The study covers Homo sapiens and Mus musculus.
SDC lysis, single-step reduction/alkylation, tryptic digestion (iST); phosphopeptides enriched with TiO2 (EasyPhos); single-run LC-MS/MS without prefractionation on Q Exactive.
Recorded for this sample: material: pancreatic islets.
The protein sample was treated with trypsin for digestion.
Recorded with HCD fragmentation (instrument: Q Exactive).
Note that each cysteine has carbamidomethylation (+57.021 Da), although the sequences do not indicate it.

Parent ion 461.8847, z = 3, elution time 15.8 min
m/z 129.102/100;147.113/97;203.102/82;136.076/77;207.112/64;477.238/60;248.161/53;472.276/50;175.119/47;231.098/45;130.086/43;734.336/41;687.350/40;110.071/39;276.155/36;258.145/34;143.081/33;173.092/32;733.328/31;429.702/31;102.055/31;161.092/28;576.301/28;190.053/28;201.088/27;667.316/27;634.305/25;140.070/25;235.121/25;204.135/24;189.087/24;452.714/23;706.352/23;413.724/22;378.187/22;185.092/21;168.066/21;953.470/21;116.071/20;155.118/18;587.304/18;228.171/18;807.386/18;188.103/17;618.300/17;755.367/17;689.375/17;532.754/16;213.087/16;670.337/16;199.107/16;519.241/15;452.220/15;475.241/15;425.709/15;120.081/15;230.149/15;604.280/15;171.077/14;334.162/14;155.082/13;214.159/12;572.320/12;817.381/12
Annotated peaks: 147.113 -> y1 +K | 276.155 -> y2 +E | 203.102 -> y3^2 +E | 519.241 -> y4 +N | 755.367 -> y6 +HV | 378.187 -> y6^2 | 953.470 -> y8 +PT | 477.238 -> y8^2 | 231.098 -> b2 +TE | 129.102 -> y1-H2O | 130.086 -> y1-NH3 | 258.145 -> y2-H2O | 532.754 -> y9-H2O^2 | 213.087 -> b2-H2O | 102.055 -> immonium E | 110.071 -> immonium H
Proposed peptide: TEAEPTHVNEEK - confident
Calculated mass: 1382.6314 Da; Backbone bonds with an ion: 7 of 11; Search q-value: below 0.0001; From protein: A-kinase anchor protein 12 (AKAP12, Q02952); Organism: Homo sapiens; Order not fixed by the main ion series: T1-E2, A3-E4, P5-T6, H7-V8